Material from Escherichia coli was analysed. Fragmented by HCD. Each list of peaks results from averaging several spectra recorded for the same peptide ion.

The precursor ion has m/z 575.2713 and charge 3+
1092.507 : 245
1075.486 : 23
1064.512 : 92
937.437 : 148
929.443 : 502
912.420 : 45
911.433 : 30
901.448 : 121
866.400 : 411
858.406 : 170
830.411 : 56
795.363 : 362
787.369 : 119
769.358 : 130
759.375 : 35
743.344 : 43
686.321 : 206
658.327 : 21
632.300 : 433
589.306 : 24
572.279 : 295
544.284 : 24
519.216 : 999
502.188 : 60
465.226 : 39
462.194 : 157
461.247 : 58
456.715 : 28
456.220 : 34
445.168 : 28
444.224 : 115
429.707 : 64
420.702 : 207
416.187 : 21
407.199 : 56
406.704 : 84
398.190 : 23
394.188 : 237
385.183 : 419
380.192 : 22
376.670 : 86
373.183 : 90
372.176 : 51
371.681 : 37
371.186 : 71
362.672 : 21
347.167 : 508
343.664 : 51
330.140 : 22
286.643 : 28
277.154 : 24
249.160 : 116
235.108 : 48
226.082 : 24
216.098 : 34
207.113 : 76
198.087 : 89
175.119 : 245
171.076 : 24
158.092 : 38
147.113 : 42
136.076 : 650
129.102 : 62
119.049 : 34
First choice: RTDAQNTAAYIGN[Deamidated]GDR
P(correct): 99%
Other candidates: none close
Elemental formula: C69H110N24O28
Species: Escherichia coli
Order not shown by the fragments: R1-D3, G14-D15
Matched peaks: [(136.076, "imm Y"), (158.092, "y1-NH3"), (175.119, "y1"), (198.087, "NT-H2O internal"), (207.113, "AY-CO internal"), (216.098, "NT internal"), (235.108, "AY internal"), (249.160, "YI-CO internal"), (277.154, "YI internal"), (286.643, "b5++"), (330.140, "y3-NH3"), (343.664, "b6++"), (347.167, "y3"), (373.183, "b3"), (385.183, "b7-H2O++"), (394.188, "b7++"), (398.190, "y7++"), (407.199, "TAAY internal"), (420.702, "b8-H2O++"), (429.707, "b8++"), (444.224, "b4"), (445.168, "y4-NH3"), (456.220, "b9-H2O++"), (456.715, "b9-NH3++"), (462.194, "y4"), (465.226, "b9++"), (502.188, "y5-NH3"), (519.216, "y5"), (544.284, "a5"), (572.279, "b5"), (632.300, "y6"), (658.327, "a6"), (686.321, "b6"), (759.375, "a7"), (769.358, "b7-H2O"), (787.369, "b7"), (795.363, "y7"), (830.411, "a8"), (858.406, "b8"), (866.400, "y8"), (901.448, "a9"), (911.433, "b9-H2O"), (912.420, "b9-NH3"), (929.443, "b9"), (937.437, "y9"), (1064.512, "a10"), (1075.486, "b10-NH3"), (1092.507, "b10")]